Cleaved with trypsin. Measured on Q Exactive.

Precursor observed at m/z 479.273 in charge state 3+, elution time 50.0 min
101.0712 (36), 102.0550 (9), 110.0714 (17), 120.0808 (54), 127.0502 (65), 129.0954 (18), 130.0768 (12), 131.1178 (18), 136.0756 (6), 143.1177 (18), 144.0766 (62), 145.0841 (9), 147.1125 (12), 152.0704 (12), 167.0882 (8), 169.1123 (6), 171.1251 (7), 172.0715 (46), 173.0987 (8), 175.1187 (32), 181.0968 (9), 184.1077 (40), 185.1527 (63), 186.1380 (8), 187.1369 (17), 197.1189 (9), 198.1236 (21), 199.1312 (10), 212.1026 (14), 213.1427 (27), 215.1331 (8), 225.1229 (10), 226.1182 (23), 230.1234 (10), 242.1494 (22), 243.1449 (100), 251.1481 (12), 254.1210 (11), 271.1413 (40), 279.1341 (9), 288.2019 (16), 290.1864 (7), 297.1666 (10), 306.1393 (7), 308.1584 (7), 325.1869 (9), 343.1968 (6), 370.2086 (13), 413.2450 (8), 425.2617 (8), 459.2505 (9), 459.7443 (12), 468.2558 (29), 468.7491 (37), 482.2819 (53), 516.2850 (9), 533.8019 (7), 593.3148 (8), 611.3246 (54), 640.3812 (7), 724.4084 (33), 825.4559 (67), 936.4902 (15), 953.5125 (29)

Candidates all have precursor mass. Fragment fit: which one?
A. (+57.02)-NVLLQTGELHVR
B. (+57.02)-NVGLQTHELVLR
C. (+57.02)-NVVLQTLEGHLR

Which one? C, (+57.02)-NVVLQTLEGHLR.

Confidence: 0.90
Fragment matches:
m/z 243.1449: a2
m/z 825.4559: y7
m/z 144.0766: a1
m/z 611.3246: y5
m/z 482.2819: y4
m/z 172.0715: b1
m/z 271.1413: b2
m/z 468.7491: y8-NH3(2+)
m/z 101.0712: imm Q
m/z 724.4084: y6
m/z 175.1187: y1
m/z 468.2558: y8-H2O(2+)
m/z 953.5125: y8
m/z 242.1494: internal-LQ
m/z 110.0714: imm H
m/z 288.2019: y2
m/z 936.4902: y8-NH3
m/z 370.2086: b3
m/z 251.1481: internal-HL
m/z 325.1869: internal-LQT-H2O
m/z 102.0550: imm E
m/z 593.3148: y5-H2O
m/z 425.2617: y3
m/z 533.8019: y9(2+)
m/z 343.1968: internal-LQT